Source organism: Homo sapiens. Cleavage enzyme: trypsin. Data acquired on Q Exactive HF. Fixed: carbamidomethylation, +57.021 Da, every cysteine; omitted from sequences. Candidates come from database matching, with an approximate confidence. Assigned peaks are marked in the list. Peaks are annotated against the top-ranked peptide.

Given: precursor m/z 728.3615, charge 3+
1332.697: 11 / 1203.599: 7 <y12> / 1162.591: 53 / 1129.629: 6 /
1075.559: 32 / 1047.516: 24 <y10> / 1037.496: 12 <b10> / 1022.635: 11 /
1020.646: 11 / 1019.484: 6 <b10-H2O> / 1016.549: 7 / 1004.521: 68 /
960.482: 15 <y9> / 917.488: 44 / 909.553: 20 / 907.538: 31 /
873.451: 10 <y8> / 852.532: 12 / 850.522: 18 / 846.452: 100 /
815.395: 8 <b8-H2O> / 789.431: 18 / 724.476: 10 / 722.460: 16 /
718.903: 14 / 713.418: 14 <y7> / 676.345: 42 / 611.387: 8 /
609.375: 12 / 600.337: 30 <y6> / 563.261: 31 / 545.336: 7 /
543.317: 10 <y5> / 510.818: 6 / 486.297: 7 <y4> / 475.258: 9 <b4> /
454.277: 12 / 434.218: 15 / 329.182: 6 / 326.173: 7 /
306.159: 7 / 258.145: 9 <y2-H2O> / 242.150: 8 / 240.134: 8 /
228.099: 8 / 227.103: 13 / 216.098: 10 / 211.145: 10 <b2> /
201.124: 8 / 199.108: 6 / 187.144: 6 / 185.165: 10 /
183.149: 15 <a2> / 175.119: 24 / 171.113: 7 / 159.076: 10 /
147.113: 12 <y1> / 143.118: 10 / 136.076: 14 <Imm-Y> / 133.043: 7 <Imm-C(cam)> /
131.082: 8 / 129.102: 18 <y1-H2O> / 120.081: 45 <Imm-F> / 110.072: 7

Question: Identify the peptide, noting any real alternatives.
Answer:
1. PLYTPSSSFGVSSCLGGPLEK: 0.99